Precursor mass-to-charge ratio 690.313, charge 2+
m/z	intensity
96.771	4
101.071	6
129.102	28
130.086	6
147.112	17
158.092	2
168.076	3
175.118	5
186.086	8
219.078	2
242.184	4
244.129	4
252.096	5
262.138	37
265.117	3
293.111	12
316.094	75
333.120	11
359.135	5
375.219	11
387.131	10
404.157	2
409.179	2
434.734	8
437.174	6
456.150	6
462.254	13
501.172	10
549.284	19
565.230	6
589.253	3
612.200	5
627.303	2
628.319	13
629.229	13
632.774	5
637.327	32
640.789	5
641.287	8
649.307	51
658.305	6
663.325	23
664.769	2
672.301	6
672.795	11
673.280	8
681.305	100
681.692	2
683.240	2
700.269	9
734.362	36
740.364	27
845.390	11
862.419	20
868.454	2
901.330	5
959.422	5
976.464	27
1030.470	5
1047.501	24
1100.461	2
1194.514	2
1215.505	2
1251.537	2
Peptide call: QGM[Oxidation]ANQANSSIDK
Assignment confidence: 99%
Other candidates: n/a
Modified residues: oxidation on M3
Explained intensity: 67%
Bond coverage: 11 of 12
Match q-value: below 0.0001
Measured neutral mass: 1378.611 Da
Order taken from the database: Q1-G2
Identified fragments: 681.305 = p-H2O^2+; 316.094 = b3-NH3; 262.138 = y2; 734.362 = y7; 129.102 = y1-H2O; 976.464 = y9; 1047.501 = y10; 663.325 = y6; 862.419 = y8; 549.284 = y5; 147.112 = y1; 462.254 = y4; 629.229 = b6-NH3; 333.120 = b3; 845.390 = y8-NH3; 375.219 = y3; 501.172 = b5-NH3; 387.131 = b4-NH3; 700.269 = b7-NH3; 186.086 = b2; 130.086 = y1-NH3; 101.071 = a1; 1030.470 = y10-NH3; 244.129 = y2-H2O; 168.076 = b2-H2O; 589.253 = y11-NH3^2+; 1100.461 = b11-H2O; 404.157 = b4; 158.092 = a2; 219.078 = M[Oxidation]A internal; 1215.505 = b12-H2O

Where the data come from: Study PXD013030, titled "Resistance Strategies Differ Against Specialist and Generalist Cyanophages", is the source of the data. Conditions of this sample: organism: Synechococcus; treatment: cyanophage infection. Protease: trypsin. Instrument: Q Exactive, HCD.